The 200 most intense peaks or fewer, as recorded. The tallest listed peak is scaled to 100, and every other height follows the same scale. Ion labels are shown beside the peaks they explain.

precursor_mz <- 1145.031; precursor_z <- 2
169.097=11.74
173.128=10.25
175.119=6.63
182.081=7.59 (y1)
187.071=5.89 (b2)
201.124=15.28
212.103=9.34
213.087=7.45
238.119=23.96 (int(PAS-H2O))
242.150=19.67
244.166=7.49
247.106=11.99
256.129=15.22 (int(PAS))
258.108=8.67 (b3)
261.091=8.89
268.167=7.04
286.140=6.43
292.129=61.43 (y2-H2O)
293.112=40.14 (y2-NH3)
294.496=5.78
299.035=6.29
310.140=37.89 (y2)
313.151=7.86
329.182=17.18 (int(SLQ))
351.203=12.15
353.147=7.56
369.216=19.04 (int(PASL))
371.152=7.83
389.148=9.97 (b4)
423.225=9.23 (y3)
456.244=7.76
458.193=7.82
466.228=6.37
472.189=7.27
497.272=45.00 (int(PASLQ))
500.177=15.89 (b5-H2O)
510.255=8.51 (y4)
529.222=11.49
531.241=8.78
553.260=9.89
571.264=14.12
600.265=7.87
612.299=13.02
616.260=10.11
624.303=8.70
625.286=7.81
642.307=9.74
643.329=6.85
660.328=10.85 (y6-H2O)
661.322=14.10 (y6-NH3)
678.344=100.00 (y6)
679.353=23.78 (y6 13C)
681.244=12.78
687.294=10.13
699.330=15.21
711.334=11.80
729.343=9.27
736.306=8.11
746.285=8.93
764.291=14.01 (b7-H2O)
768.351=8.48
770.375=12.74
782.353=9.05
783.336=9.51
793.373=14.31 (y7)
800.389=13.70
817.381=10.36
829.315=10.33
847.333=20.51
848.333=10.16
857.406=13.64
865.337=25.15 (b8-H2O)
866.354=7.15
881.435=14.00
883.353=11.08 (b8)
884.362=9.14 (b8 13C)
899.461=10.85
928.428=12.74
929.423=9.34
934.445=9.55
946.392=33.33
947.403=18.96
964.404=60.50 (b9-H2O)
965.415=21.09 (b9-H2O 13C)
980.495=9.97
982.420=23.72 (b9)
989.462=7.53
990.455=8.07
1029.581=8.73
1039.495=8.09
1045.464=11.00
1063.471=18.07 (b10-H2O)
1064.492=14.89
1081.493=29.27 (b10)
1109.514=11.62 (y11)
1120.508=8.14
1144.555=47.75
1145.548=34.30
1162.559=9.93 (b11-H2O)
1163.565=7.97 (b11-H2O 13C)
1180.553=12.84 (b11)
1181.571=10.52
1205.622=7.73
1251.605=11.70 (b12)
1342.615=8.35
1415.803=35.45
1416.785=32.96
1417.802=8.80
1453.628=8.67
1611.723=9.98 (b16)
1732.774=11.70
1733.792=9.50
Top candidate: EGAMEYTTVVVASASDPASLQY
Certainty: 99%
Modified residues: none
Explained intensity: 46%
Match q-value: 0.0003
Cleavage: one end was not made by the enzyme

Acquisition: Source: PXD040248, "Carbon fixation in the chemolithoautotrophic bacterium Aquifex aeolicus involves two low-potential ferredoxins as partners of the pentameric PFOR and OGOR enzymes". Sample: Aquifex aeolicus. The sample: strain: VF5; material: cells; medium: SME mineral medium with thiosulfate under H2/CO2; time: late exponential phase; extract: total protein extract (5% SDS), S-Trap digestion. enzyme=trypsin. The instrument was Q Exactive, and the fragmentation method was HCD.